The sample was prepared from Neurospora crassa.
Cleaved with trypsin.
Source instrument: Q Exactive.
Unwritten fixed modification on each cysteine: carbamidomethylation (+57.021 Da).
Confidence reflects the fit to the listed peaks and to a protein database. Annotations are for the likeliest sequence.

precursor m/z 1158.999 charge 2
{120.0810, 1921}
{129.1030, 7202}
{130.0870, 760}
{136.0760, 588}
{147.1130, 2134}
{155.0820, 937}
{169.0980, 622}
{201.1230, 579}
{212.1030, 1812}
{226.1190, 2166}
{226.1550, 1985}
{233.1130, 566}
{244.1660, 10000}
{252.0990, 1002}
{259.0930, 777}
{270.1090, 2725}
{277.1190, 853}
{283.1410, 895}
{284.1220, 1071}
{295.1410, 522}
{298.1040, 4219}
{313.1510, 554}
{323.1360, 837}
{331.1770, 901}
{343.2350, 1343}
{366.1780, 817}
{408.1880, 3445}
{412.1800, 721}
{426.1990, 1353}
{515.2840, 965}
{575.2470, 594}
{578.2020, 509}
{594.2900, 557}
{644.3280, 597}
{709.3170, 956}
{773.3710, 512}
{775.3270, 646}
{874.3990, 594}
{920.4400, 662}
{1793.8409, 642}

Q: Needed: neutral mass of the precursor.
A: By the relation M = (m/z − 1.00728) × 2, M is 2315.983 Da.

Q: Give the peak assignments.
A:
m/z 120.0810: F immonium
m/z 129.1030: y1-H2O
m/z 130.0870: y1-NH3
m/z 136.0760: Y immonium
m/z 147.1130: y1
m/z 169.0980: PA internal
m/z 226.1550: y2-H2O
m/z 244.1660: y2
m/z 259.0930: EE internal
m/z 277.1190: FE internal
m/z 298.1040: b3-H3PO4
m/z 343.2350: y3
m/z 426.1990: b4-H3PO4
m/z 515.2840: y5
m/z 575.2470: PADQY internal
m/z 594.2900: b6-H3PO4
m/z 644.3280: y6
m/z 709.3170: b7-H3PO4
m/z 773.3710: y7
m/z 920.4400: y8
m/z 1793.8409: y16

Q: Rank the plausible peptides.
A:
1) (ac)-AS(ph)DKPADQYAEVFEEGDVPK - 99%

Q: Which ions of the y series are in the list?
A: y1, y2, y3, y5, y6, y7, y8 and y16.

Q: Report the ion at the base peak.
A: The peak at m/z 244.1660 comes from y2, that is, the last 2 residues (PK), charge 1+.

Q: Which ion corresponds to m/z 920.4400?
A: You are looking at y8 at m/z 920.4400, which corresponds to the last 8 residues (FEEGDVPK), charge 1+.